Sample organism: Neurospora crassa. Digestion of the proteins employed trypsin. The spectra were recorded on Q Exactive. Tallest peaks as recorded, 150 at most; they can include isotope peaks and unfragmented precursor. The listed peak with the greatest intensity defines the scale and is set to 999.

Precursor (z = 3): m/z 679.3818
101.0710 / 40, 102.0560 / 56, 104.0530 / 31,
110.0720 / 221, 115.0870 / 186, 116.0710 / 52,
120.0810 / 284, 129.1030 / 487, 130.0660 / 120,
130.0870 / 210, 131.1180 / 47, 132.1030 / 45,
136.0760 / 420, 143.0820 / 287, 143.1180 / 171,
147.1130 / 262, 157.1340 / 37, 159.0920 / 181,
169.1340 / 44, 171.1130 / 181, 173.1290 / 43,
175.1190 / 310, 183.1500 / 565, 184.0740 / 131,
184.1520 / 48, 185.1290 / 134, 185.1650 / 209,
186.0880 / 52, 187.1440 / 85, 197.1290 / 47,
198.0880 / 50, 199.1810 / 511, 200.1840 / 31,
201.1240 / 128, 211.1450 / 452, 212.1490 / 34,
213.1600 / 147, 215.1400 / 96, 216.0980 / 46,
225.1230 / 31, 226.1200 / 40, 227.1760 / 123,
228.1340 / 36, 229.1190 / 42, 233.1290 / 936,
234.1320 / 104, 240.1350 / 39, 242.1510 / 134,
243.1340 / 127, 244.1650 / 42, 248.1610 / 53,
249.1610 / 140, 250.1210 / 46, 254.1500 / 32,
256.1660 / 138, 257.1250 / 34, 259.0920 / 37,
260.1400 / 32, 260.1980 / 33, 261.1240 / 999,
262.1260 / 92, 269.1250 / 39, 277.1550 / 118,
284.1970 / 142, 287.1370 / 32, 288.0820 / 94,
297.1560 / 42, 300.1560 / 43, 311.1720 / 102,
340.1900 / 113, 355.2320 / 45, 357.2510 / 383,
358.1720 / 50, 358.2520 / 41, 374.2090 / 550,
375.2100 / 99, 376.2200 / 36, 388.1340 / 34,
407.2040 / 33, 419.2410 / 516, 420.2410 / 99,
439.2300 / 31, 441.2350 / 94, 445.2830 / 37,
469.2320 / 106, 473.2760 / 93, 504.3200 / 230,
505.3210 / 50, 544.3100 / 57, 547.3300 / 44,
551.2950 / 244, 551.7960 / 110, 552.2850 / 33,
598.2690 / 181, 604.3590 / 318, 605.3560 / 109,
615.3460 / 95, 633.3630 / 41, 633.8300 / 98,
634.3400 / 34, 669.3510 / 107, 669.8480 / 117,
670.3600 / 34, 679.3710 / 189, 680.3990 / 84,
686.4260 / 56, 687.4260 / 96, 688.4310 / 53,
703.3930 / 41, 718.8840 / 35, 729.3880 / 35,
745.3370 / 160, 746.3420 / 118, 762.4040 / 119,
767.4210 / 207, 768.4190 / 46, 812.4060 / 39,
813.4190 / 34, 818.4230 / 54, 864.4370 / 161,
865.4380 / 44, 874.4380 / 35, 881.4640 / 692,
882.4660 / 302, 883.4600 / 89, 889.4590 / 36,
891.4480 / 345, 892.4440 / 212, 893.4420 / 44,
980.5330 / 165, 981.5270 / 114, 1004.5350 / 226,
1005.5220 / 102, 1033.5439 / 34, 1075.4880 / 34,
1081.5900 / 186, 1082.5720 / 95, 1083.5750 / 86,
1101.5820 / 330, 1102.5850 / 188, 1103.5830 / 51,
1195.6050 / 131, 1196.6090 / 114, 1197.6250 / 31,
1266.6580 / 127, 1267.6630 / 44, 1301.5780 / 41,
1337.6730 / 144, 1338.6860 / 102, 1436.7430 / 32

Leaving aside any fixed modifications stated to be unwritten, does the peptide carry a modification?
Nope.

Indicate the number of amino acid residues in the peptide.
The peptide has 18 residues.

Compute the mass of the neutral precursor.
2035.124 Da, calculated as (m/z − 1.00728) × 3.

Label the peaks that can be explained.
881.4640 is y7, 374.2090 is internal LPY, 419.2410 is y3, 199.1810 is a2, 136.0760 is imm. Y, 604.3590 is y5, 175.1190 is y1, 882.4660 is y7 isotope, 120.0810 is imm. F, 767.4210 is y6, 1081.5900 is y9, 980.5330 is y8, 864.4370 is y7-17, 284.1970 is internal LVA, 242.1510 is internal VAA, 1266.6580 is y11, 227.1760 is b2, 669.8480 is y12^2+ isotope, 669.3510 is y12^2+, 375.2100 is internal LPY isotope, 420.2410 is y3 isotope, 633.8300 is y11^2+, 615.3460 is internal PYLVAA, 441.2350 is y7^2+, 473.2760 is internal PYLV, 544.3100 is internal PYLVA, 358.1720 is internal AANT, 768.4190 is y6 isotope, 355.2320 is internal LVAA, 1267.6630 is y11 isotope, 865.4380 is y7-17 isotope, 547.3300 is y4, 269.1250 is internal ANT-18, 376.2200 is internal YLV, 718.8840 is y13^2+, 257.1250 is internal AAN, 287.1370 is internal ANT, 200.1840 is a2 isotope

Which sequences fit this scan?
1. LLPYLVAANTVNYGKPFR (prob. 0.99)

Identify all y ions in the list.
y1, y3, y4, y5, y6, y7, y8, y9, y11, y12 and y13.

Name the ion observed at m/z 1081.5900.
The peak at m/z 1081.5900 belongs to y9, i.e. the last 9 residues (TVNYGKPFR), charge 1+.

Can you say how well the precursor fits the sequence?
Since the calculated m/z is 679.3824, the error works out to -0.9 ppm.